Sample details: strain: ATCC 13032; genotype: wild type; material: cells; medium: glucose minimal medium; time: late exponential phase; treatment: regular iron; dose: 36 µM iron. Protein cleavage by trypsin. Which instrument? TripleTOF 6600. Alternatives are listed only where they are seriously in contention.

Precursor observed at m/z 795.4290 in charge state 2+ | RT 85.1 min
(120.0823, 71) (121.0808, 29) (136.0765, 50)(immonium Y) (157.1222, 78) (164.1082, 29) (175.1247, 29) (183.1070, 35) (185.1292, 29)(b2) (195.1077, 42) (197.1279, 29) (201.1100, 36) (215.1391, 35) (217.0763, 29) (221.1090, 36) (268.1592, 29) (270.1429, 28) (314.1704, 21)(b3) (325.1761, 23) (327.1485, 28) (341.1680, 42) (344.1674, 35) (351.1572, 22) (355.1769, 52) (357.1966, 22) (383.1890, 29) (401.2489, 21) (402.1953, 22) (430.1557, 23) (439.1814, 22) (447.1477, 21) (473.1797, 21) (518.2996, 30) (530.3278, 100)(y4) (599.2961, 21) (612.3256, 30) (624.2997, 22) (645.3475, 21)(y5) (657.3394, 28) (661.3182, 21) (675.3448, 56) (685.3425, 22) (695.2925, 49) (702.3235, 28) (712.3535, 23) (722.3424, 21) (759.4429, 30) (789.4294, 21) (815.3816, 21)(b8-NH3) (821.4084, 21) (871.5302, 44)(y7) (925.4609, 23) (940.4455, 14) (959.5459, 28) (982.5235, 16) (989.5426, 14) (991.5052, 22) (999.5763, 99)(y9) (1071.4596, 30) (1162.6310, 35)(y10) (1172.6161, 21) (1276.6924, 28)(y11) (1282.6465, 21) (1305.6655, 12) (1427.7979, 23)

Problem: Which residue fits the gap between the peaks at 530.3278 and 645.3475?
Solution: Gap 115.0197: aspartate (D), residue mass 115.0269.

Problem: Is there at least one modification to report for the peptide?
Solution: No, none.

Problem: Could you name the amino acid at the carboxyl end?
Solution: Arginine (R)

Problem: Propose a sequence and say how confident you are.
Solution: LAENYGALLDEIIR
Est. probability: 99%

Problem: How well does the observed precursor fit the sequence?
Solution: Computed m/z 795.4303, giving -1.7 ppm error.

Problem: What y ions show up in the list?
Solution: y4, y5, y7, y9, y10 and y11.

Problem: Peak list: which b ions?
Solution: b2 and b3.